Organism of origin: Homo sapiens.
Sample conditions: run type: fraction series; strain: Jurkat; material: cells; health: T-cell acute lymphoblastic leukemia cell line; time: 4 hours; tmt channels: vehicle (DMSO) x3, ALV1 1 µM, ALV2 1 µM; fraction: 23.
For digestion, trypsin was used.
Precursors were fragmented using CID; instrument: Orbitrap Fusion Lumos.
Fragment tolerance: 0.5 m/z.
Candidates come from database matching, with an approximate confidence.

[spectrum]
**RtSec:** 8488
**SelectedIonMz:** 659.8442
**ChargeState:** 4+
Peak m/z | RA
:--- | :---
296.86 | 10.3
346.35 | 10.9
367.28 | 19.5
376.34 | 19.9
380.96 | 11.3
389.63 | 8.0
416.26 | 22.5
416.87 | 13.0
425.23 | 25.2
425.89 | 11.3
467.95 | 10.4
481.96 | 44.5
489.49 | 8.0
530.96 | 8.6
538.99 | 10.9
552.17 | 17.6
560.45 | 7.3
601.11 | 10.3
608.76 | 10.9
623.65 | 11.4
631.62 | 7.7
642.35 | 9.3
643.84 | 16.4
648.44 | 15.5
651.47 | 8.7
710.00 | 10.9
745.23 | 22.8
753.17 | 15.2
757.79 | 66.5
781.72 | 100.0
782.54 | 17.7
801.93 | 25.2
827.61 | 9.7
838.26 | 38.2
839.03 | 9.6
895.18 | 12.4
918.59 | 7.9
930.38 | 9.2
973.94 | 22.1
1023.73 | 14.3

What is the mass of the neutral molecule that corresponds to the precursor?
2635.348 Da = 4 × (m/z − 1.00728).

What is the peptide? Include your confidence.
[TMT6plex]-HPQVSALLGEEDEEALHYLTR
Match probability: 99%

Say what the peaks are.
{"y13++": 781.72, "y20+++": 757.79, "b7++": 481.96, "y14++": 838.26, "b6++": 425.23, "b1+": 367.28, "y4+": 552.17, "y12++ or b12++": 753.17, "b4++": 346.35, "b3++": 296.86, "y16++": 930.38, "b10++": 631.62}

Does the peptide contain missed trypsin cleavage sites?
None were missed.